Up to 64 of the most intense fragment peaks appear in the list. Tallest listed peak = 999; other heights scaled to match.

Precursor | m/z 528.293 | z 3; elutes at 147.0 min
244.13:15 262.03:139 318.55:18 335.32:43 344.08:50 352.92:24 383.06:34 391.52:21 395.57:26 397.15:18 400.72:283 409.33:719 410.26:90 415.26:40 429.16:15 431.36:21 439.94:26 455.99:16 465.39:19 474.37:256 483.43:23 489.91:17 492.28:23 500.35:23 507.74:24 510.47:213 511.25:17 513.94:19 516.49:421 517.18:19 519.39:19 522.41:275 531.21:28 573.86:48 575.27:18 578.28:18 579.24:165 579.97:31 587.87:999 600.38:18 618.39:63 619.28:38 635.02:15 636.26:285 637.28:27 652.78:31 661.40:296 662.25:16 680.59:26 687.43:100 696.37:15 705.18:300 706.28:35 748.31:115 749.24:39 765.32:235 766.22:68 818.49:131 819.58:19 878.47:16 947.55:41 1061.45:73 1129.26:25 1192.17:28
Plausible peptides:
1. (tmt)-SLTSSLENIFSR (confidence 0.99)
Modified residues: a TMT 6/10/11-plex tag on the N-terminus
Chemical formula: C66[13C]4H116N17[15N]O23
Matched intensity: 71%
Backbone bonds with an ion: 7 of 11
Taxon: Homo sapiens
Measured neutral mass: 1581.857 Da
Peak assignments:
262.03,y2
383.06,y6++
400.72,b6-H2O++
409.33,y3
410.26,y3 isotope
439.94,y7++
474.37,b7++ or y8-H2O++
483.43,y8++
579.24,b9-H2O++ or b9-NH3++
587.87,b9++
636.26,y5
637.28,y5 isotope
661.40,b10++
687.43,b5-H2O
705.18,b11++ or b5
748.31,y6-NH3
749.24,y6-NH3 isotope
765.32,y6
766.22,y6 isotope
818.49,b6
819.58,b6 isotope
878.47,y7
947.55,b7
1061.45,b8

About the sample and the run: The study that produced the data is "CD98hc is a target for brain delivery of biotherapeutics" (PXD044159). The sample was obtained from Homo sapiens. Proteolysis was carried out with trypsin. Spectra were acquired by CID fragmentation; the instrument was Orbitrap Fusion. Fragment tolerance: 0.5 m/z.